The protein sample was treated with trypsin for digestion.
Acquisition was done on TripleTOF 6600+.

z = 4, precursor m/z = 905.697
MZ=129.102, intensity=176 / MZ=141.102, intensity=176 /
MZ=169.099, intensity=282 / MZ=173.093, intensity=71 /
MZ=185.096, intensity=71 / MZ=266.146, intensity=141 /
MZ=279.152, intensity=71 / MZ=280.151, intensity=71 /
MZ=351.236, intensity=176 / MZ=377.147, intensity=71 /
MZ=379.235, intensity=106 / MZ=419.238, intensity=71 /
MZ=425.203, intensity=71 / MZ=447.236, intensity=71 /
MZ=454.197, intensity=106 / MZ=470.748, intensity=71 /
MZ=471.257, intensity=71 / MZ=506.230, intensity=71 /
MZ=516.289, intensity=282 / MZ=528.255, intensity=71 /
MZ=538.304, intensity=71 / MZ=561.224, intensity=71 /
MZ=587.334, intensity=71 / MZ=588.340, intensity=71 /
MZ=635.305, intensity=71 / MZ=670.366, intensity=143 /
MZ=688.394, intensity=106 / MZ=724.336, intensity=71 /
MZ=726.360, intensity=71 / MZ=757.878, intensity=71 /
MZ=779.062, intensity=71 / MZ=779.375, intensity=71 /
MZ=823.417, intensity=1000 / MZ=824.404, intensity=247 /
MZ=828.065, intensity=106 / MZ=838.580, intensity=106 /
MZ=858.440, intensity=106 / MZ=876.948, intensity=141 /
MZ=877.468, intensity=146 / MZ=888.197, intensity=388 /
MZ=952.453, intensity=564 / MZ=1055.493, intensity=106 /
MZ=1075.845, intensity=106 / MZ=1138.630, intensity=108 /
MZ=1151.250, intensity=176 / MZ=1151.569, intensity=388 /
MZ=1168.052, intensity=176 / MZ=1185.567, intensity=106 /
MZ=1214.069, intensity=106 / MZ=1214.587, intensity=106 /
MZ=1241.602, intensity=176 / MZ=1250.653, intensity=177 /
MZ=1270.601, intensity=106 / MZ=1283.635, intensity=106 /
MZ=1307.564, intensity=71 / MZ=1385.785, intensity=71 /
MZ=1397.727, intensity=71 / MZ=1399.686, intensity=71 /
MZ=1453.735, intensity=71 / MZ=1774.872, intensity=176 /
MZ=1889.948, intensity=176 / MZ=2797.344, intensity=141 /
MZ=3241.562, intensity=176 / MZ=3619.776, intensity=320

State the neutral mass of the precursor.
3618.759 Da, from (m/z − 1.00728) × 4.

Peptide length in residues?
Residues: 33.

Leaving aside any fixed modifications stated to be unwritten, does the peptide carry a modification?
No, nothing to report.

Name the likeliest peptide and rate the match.
APPIHATTSYVFNDSEHGANLFGLKEPGMIYSR
Chance of being right: 99%
Not ruled out: none

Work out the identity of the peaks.
141.102 → a(2)
169.099 → b(2)
173.093 → internal AT
266.146 → b(3)
377.147 → internal FND
379.235 → b(4)
419.238 → internal PIHA
516.289 → b(5)
538.304 → y(4)
587.334 → b(6)
670.366 → b(7)-H2O
726.360 → y(6)
757.878 → b(14)++
823.417 → y(7)
828.065 → y(22)+++
858.440 → b(9)-H2O
876.948 → y(16)++
952.453 → y(8)
1055.493 → b(20)++
1151.250 → y(31)+++
1168.052 → y(21)++
1185.567 → b(22)++
1214.069 → b(23)++
1241.602 → y(22)++
1250.653 → y(11)
1270.601 → b(24)++
1397.727 → y(12)
1399.686 → b(13)
1774.872 → y(32)++
1889.948 → y(17)
2797.344 → b(26)
3241.562 → y(29)
3619.776 → precursor

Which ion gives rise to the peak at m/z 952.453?
Peak at m/z 952.453, assigned y(8): the last 8 residues (EPGMIYSR), charge 1+.

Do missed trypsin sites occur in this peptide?
Yes; the enzyme missed 1, after K25.